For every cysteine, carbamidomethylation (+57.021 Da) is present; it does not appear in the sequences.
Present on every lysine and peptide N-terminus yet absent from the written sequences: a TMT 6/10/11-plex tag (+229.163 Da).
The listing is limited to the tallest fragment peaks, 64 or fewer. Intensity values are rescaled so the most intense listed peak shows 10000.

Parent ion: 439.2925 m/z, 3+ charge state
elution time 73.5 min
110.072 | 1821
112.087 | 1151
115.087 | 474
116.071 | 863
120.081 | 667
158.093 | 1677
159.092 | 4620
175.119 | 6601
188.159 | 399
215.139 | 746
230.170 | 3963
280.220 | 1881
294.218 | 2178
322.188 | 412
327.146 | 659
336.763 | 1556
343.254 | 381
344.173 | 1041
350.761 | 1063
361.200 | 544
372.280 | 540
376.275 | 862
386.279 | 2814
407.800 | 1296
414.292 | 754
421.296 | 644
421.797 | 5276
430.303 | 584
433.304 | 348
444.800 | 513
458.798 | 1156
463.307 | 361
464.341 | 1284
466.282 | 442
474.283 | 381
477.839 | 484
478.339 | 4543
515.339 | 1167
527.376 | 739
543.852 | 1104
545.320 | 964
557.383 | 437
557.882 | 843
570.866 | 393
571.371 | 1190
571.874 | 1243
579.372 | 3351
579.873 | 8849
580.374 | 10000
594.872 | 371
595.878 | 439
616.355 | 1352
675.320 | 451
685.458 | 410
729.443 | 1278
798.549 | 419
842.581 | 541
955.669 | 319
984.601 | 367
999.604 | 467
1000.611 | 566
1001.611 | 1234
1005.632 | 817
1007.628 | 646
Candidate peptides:
* KIAALWR, 0.99
PTMs: only the fixed ones
Elemental formula: C57[13C]8H108N14[15N]2O12
Error: +1.1 ppm
Explained intensity: 42%
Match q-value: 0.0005
Protein: Transcription factor A, mitochondrial (Tfam, P40630)
Species: Mus musculus
Order taken from the database: none
Fragment matches:
175.119	y1
421.797	b4^2+
159.092	immonium W
478.339	b5^2+
230.170	intact tag
386.279	b3^2+
294.218	b1^2+
158.093	y1-17
616.355	y5
729.443	y6
112.087	immonium R-17
350.761	b2^2+
344.173	y2-17
545.320	y4
361.200	y2
842.581	b4
474.283	y3
955.669	b5

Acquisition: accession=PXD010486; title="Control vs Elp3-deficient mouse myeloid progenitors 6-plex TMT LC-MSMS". The biological source of the sample is Mus musculus. The study asks how loss of the tRNA-modifying Elongator subunit Elp3 changes the proteome of mouse bone marrow myeloid progenitors. Three pooled control (Elp3fl/fl) and three Elp3-deficient (Elp3fl/fl vav-iCre) samples were labelled with TMT 6-plex, combined and analysed together. Sample details: material: bone marrow myeloid progenitor cells (Lineage- Sca1- Kit+); genotypes mixed: control (Elp3 floxed) and Elp3-deficient (Elp3 floxed vav-iCre), 3 each. Protease: trypsin. These spectra were measured on Q Exactive.